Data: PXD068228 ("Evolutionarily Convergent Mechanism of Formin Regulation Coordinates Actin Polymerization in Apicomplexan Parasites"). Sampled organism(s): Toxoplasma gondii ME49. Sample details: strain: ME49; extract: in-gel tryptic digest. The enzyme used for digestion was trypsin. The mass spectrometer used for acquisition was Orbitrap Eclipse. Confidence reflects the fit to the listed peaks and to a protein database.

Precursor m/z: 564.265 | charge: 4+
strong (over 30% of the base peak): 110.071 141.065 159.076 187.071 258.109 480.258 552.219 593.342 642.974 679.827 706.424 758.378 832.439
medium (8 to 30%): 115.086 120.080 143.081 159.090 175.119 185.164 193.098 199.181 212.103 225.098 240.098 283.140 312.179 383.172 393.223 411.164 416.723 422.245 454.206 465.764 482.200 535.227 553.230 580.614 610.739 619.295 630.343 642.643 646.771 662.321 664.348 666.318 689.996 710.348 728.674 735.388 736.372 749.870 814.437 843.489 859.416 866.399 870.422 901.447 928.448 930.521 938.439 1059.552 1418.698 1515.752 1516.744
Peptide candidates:
- ADAAADSHPTEEESHLISAFR 99%
Chemical formula: C95H144N28O36
Calculated mass: 2253.0298 Da
Backbone bonds with an ion: 14 of 20
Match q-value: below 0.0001
Taxon: Toxoplasma gondii
Neutral mass: 2253.031 Da
Order not fixed by the main ion series: A1-D2, A5-D6, S7-H8, T10-E12, A19-F20
Ion assignments: [(110.07, "Imm-H"), (115.09, "internal AA-CO"), (120.08, "Imm-F"), (143.08, "internal AA"), (159.08, "a_2"), (175.12, "y_1"), (187.07, "b_2"), (225.10, "internal SH"), (240.10, "b_3-H2O"), (258.11, "b_3"), (393.22, "y_3"), (411.16, "internal ADSH"), (422.25, "y_7²⁺"), (465.76, "y_8²⁺"), (480.26, "y_4"), (580.61, "y_15³⁺"), (593.34, "y_5"), (642.64, "y_17³⁺"), (642.97, "y_17³⁺ M+1"), (666.32, "y_18³⁺"), (690.00, "y_19³⁺"), (706.42, "y_6"), (749.87, "y_13-NH3²⁺"), (758.38, "y_13²⁺"), (843.49, "y_7"), (870.42, "y_15²⁺"), (930.52, "y_8"), (1059.55, "y_9"), (1418.70, "y_12"), (1515.75, "y_13"), (1516.74, "y_13 M+1")]
Apparently also in the isolation window: DHQGNPPLPAGLTMSR, 3+, precursor 564.28. Ions: b_5 552.22, y_6 664.35, y_7 735.39, y_8 832.44